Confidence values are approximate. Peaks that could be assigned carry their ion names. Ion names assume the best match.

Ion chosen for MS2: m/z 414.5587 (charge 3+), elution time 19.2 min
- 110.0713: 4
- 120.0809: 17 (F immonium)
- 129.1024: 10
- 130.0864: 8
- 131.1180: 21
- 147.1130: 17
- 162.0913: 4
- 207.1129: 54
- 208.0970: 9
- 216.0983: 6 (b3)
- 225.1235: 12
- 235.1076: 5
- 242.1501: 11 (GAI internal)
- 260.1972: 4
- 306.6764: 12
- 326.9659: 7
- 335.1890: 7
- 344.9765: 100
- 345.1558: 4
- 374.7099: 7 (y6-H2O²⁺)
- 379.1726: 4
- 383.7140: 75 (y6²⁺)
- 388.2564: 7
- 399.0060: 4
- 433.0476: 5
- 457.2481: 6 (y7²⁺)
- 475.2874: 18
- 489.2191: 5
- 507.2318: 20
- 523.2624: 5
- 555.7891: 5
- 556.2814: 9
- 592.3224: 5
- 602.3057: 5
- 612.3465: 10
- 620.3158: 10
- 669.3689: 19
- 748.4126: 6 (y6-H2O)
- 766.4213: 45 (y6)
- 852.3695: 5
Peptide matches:
- SGAIFTKAYQR (prob. 0.80)

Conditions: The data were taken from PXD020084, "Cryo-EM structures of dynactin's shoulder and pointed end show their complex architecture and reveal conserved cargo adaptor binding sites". This one is from Homo sapiens. Sample conditions: run type: fraction series; material: purified dynactin complex from brain; treatment: BS3 crosslinking; dose: 1.5 mM BS3; time: 2 hours crosslinking at 4 °C; extract: strong cation exchange crosslink enrichment; fraction: SCX fractions 16-17. enzyme=trypsin. For these measurements the instrument was Orbitrap Fusion Lumos.